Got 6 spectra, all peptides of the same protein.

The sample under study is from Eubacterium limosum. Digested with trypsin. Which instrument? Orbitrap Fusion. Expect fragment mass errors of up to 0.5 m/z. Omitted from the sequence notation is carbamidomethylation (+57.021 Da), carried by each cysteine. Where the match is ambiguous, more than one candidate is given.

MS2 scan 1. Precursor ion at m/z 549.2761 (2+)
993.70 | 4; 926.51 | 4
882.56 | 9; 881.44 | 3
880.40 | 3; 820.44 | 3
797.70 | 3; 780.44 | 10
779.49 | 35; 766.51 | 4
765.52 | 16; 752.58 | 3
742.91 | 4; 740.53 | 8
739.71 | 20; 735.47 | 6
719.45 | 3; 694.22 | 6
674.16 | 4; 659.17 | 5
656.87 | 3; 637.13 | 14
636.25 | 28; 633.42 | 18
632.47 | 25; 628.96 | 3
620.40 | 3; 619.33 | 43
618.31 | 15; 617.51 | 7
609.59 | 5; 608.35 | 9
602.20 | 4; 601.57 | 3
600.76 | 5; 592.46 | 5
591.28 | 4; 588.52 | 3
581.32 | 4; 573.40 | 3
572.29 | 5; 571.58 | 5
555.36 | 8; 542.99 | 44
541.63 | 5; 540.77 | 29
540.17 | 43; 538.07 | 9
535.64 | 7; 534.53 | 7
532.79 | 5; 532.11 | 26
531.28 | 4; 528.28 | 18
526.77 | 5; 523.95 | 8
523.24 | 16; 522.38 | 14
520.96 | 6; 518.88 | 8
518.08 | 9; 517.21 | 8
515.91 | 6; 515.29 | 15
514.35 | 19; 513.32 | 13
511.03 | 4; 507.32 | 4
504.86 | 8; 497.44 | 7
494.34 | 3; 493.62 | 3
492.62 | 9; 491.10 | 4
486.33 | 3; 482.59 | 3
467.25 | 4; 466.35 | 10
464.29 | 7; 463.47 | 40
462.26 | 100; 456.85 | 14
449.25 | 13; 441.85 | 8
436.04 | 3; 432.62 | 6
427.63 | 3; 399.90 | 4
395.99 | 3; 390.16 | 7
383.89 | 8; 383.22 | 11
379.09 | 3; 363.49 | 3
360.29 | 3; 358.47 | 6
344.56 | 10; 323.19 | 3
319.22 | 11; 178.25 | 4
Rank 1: NGFM[Oxidation]GIPFAK, probability 0.99
Identified fragments: b3 = 319.22, b4-NH3 = 449.25, y4 = 462.26, b4 = 466.35, b4 iso1 = 467.25, b5 = 523.24, parent-H2O²⁺ = 540.17, a6 = 608.35, b6-H2O = 618.31, b6-NH3 = 619.33, b6-NH3 iso1 = 620.40, y6 = 632.47, b6 = 636.25, b6 iso1 = 637.13, y7 = 779.49, y7 iso1 = 780.44, b8 = 880.40, y8 = 926.51

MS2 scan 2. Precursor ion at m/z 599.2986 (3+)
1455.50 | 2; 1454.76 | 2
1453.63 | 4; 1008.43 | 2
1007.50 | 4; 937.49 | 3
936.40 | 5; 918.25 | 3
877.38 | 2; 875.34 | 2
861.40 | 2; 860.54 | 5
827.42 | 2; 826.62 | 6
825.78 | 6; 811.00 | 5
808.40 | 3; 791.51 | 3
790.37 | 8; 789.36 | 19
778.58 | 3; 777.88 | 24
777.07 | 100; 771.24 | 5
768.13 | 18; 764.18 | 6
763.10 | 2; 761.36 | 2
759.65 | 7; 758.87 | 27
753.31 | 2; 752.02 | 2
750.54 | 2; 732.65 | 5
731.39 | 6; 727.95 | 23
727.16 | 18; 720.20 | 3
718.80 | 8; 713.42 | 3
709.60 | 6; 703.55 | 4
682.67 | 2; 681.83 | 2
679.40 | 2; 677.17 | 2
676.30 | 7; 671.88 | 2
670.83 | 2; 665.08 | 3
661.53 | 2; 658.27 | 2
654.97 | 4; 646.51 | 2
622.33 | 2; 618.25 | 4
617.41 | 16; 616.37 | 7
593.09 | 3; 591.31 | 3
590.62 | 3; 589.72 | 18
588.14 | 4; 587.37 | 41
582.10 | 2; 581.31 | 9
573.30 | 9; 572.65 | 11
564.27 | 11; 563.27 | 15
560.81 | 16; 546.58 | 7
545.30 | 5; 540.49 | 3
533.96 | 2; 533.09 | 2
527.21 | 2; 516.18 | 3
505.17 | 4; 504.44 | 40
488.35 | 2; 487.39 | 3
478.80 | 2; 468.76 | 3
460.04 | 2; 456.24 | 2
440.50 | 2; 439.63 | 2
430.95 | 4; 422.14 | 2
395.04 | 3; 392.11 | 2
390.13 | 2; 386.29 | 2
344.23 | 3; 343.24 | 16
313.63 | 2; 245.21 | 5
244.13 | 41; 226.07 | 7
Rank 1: GSSTTELIFEDCIVPK, probability 0.99
Identified fragments: y2 = 244.13, y3 = 343.24, y4 = 456.24, b9²⁺ = 468.76, y8²⁺ = 504.44, b6-H2O = 545.30, y9²⁺ = 560.81, b6 = 563.27, y5 = 616.37, y10²⁺ = 617.41, b12²⁺ = 670.83, b7 = 676.30, b7 iso1 = 677.17, y11²⁺ = 681.83, y6-H2O = 713.42, b13²⁺ = 727.16, y6 = 731.39, b14-H2O²⁺ = 768.13, b14²⁺ = 777.07, b8 = 789.36, b8 iso1 = 790.37, y14²⁺ = 826.62, y7 = 860.54, y7 iso1 = 861.40, b9 = 936.40, b9 iso1 = 937.49, y8 = 1007.50, y8 iso1 = 1008.43, b13 = 1453.63, b13 iso1 = 1454.76

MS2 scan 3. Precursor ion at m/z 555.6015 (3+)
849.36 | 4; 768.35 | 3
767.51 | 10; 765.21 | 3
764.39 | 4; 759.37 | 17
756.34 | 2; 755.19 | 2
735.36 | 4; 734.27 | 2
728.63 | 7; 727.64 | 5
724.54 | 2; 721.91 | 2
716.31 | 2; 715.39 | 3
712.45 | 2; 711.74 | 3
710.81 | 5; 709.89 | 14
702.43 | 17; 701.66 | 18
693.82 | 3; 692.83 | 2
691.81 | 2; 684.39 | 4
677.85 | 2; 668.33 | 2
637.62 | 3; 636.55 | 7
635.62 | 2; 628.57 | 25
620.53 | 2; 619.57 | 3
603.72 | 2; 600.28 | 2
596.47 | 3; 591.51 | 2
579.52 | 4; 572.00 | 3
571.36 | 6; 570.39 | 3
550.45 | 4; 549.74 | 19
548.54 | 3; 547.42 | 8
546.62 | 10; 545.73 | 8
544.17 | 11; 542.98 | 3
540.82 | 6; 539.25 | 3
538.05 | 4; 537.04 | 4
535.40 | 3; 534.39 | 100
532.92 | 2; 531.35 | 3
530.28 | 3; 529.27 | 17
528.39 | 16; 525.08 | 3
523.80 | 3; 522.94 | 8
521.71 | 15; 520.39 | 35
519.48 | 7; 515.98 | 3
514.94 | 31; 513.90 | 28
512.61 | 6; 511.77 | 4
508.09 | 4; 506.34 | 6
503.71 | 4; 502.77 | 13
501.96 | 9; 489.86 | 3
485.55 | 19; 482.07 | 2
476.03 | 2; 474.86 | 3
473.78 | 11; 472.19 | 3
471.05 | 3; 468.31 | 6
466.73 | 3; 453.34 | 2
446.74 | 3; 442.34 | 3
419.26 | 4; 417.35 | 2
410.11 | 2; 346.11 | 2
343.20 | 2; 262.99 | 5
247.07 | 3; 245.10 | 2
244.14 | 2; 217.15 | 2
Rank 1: M[Oxidation]DFNLSKEHQMLR, probability 0.99
Identified fragments: b2 = 262.99, b3 = 410.11, y3 = 419.26, y8²⁺ = 514.94, y4-H2O = 529.27, parent-H2O³⁺ = 549.74, y10²⁺ = 628.57, y5 = 684.39, y12²⁺ = 759.37

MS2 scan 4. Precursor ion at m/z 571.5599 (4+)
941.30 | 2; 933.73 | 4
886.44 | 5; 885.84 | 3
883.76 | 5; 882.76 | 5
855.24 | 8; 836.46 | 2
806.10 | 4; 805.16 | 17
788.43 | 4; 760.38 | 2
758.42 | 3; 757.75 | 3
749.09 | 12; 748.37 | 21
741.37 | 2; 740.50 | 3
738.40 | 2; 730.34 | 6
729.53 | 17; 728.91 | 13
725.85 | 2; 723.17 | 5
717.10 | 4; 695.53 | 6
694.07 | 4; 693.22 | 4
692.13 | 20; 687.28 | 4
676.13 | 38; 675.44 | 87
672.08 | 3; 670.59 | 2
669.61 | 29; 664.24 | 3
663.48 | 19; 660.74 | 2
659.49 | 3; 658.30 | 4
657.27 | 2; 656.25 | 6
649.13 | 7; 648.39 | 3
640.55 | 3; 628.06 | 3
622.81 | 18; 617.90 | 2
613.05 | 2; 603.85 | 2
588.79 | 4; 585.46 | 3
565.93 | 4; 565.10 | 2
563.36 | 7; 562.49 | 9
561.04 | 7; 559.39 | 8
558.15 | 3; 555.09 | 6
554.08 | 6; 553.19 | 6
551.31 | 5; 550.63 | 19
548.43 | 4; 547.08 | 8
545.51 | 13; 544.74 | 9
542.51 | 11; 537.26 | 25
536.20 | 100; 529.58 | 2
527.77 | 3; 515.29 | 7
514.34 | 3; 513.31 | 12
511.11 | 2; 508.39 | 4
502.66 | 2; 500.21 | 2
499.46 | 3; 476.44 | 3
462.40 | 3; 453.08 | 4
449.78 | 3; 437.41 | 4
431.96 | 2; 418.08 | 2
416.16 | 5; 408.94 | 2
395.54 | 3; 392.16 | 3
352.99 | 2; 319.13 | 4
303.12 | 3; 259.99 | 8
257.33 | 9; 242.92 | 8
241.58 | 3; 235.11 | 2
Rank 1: VCGTTGVILSAHTSLGTDPIRK, probability 0.99
Identified fragments: y4²⁺ = 257.33, b2 = 259.99, y4 = 513.31, y4 iso1 = 514.34, y18³⁺ = 622.81, b7 or y20³⁺ = 675.44, y13²⁺ = 692.13, y21³⁺ = 728.91, y6 = 729.53, y6 iso1 = 730.34, y14²⁺ = 748.37, b8 = 788.43, y15²⁺ = 805.16

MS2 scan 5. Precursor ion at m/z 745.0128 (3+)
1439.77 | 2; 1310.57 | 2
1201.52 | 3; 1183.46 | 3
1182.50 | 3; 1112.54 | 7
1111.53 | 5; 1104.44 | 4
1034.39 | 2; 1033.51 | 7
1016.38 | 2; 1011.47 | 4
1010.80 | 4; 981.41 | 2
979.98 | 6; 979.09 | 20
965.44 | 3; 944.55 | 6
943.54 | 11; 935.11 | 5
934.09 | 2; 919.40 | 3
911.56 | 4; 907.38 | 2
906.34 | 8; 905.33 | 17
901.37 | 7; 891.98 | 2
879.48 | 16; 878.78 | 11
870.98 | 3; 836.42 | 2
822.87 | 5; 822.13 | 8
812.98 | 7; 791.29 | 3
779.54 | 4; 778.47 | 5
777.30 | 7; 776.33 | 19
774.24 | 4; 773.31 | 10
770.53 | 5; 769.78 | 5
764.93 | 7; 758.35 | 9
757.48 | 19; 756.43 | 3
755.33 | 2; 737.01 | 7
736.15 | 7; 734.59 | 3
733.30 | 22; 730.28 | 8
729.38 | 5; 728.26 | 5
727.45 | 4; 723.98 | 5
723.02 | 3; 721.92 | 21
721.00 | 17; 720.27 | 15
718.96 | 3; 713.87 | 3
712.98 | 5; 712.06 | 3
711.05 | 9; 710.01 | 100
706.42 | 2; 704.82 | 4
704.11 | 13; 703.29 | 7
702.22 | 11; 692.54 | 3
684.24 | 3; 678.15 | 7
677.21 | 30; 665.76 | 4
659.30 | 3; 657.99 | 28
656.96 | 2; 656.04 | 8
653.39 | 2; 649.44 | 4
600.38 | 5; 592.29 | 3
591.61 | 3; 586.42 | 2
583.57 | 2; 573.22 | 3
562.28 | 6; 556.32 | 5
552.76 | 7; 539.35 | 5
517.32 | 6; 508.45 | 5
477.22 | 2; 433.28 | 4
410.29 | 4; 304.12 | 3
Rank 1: EFAENEAKPIAQEVDEEER, probability 0.99
Identified fragments: y2 = 304.12, y3 = 433.28, b4 = 477.22, y9²⁺ = 552.76, y4 = 562.28, b5-H2O = 573.22, b12-H2O²⁺ = 656.04, y11²⁺ = 657.99, y5-H2O = 659.30, y5 = 677.21, y5 iso1 = 678.15, b6-H2O or y18³⁺ = 702.22, b6 = 720.27, y12²⁺ = 721.92, y13²⁺ = 757.48, b7-H2O = 773.31, y6 = 776.33, y6 iso1 = 777.30, b7 = 791.29, b15²⁺ = 836.42, y15²⁺ = 878.78, y7 = 905.33, y7 iso1 = 906.34, b8 = 919.40, y16²⁺ = 943.54, b17²⁺ = 965.44, y17²⁺ = 979.09, y8 = 1033.51, y8 iso1 = 1034.39, y9 = 1104.44, b10-H2O = 1111.53, b12-H2O = 1310.57

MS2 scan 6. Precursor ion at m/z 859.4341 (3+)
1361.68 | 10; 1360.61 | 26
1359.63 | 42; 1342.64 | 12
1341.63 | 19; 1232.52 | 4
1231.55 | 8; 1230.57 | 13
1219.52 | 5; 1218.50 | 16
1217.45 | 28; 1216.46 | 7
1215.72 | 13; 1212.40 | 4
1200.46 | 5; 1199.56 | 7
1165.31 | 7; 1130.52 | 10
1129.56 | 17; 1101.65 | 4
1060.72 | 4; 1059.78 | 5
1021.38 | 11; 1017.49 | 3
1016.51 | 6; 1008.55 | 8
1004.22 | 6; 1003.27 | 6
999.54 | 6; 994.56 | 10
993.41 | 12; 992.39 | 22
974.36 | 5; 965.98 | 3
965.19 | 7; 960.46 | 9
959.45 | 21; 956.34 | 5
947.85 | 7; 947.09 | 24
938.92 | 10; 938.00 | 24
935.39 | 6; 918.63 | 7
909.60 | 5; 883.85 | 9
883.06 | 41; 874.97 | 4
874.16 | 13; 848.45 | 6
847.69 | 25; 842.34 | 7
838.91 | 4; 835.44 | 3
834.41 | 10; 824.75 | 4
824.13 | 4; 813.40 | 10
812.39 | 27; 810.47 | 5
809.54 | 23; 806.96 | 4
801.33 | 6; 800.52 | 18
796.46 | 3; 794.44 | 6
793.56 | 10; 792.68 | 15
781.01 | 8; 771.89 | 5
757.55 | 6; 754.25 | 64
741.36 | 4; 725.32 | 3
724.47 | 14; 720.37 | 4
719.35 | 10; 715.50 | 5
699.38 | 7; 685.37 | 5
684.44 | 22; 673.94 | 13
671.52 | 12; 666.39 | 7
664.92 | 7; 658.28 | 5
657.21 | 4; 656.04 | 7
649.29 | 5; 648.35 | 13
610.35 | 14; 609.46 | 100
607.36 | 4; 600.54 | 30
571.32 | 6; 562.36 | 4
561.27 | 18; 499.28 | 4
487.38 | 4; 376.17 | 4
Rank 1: LASGELLGAFGLTEPGAGTDASGQQTK, probability 0.99
Identified fragments: y3 = 376.17, y5 = 561.27, y5 iso1 = 562.36, b6 = 571.32, y13²⁺ = 609.46, y6 = 648.35, y6 iso1 = 649.29, b14-H2O²⁺ = 671.52, y14²⁺ = 673.94, b7 = 684.44, b7 iso1 = 685.37, y7 = 719.35, y7 iso1 = 720.37, y15²⁺ = 724.47, b8 = 741.36, y16²⁺ = 781.01, y17-H2O²⁺ = 800.52, y17²⁺ = 809.54, b9 = 812.39, b9 iso1 = 813.40, y8 = 834.41, y8 iso1 = 835.44, y18²⁺ = 883.06, y9 = 935.39, y20-H2O²⁺ = 938.00, y20²⁺ = 947.09, b10 = 959.45, b10 iso1 = 960.46, y10-H2O = 974.36, y10 = 992.39, y10 iso1 = 993.41, b11 = 1016.51, b11 iso1 = 1017.49, b12 = 1129.56, b12 iso1 = 1130.52, b26²⁺ = 1215.72, y13 = 1217.45, y13 iso1 = 1218.50, b13 = 1230.57, b13 iso1 = 1231.55, b14-H2O = 1341.63, b14-H2O iso1 = 1342.64, b14 = 1359.63, b14 iso1 = 1360.61

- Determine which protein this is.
  Acyl-CoA dehydrogenase (B2M23_01180, A0AAC9W1U1).

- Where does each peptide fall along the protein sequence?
  MDFNLSKEHQMLR (1-13), EFAENEAKPIAQEVDEEER (18-36), NGFMGIPFAK (48-57), VCGTTGVILSAHTSLGTDPIRK (79-100), LASGELLGAFGLTEPGAGTDASGQQTK (114-140), GSSTTELIFEDCIVPK (206-221).

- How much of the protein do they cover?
  That is 107 of 379 residues, so 28%.